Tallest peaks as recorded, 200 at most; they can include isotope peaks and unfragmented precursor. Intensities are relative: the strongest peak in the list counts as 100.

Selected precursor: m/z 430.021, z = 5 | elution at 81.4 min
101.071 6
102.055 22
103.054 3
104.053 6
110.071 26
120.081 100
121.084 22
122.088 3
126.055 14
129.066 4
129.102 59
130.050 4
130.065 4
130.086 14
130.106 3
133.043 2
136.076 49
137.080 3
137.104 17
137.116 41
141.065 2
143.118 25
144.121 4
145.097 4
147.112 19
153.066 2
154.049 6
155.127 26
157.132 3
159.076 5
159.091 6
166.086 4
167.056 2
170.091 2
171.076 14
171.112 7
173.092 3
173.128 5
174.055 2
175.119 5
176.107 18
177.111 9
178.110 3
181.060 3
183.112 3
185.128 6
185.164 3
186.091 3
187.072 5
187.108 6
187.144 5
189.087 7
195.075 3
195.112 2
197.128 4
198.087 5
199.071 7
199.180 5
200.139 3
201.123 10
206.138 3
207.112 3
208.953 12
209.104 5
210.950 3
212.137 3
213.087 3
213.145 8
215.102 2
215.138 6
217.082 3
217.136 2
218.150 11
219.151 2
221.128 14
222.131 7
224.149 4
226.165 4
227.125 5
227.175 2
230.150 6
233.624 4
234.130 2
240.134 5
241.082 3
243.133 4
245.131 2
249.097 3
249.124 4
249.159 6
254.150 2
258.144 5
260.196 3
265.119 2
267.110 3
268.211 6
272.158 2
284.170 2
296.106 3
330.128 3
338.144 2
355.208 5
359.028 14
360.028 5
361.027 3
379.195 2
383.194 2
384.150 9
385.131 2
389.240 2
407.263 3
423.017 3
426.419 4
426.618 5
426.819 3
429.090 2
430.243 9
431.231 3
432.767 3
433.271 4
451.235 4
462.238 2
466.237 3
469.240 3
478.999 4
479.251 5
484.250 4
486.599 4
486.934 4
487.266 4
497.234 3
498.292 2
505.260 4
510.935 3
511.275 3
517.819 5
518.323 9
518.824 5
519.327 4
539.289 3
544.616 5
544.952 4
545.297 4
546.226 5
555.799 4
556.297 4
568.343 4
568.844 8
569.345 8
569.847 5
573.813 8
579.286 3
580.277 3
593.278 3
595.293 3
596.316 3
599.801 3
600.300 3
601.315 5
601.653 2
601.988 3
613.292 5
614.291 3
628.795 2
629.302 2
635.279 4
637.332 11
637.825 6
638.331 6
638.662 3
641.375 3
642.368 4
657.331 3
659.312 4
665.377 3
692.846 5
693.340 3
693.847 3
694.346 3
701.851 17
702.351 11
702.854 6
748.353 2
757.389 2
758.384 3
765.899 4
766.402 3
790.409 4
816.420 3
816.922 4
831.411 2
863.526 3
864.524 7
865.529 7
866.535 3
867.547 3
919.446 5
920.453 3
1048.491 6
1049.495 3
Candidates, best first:
* QSEGLTKEYDRLLEEHAK (confidence 99%)
PTMs: none | Theoretical neutral mass: 2145.0702 Da | Protein match: B-cell receptor-associated protein 31 (BCAP31, P51572) | Position in protein: 215-232 | Protein's organism: Homo sapiens | Order taken from the database: Q1-E3, G4-L5, D10-L13
Fragment annotation: 101.071 (a1), 102.055 (immonium E), 110.071 (immonium H), 129.102 (y1-H2O), 130.086 (y1-NH3), 136.076 (immonium Y), 137.080 (immonium Y iso1), 147.112 (y1), 178.110 (y3++), 198.087 (b2-H2O), 199.071 (b2-NH3), 200.139 (y2-H2O), 201.123 (y2-NH3), 218.150 (y2), 219.151 (y2 iso1), 233.624 (y4-H2O++), 254.150 (GLT-H2O internal), 272.158 (GLT internal), 338.144 (EHA internal), 355.208 (y3), 384.150 (b4-H2O), 385.131 (b4-NH3), 426.419 (precursor-H2O^5), 426.618 (precursor-NH3^5), 426.819 (precursor-NH3^5 iso1), 466.237 (y4-H2O), 484.250 (y4), 497.234 (b5-H2O), 510.935 (y12+++), 544.616 (y13+++), 544.952 (y13+++ iso1), 555.799 (y9++), 556.297 (y9++ iso1), 601.315 (y15+++), 601.653 (y15+++ iso1), 601.988 (y15+++ iso2), 613.292 (y5), 614.291 (y5 iso1), 637.332 (y10++), 692.846 (y11-H2O++), 701.851 (y11++), 702.351 (y11++ iso1), 702.854 (y11++ iso2), 757.389 (y12-NH3++), 765.899 (y12++), 766.402 (y12++ iso1), 816.420 (y13++), 816.922 (y13++ iso1)

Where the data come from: The sample comes from Homo sapiens. Sample details: material: breast tumour tissue (FFPE) spiked with super-SILAC mix. The enzyme used for digestion was trypsin. Fragmentation mode: HCD.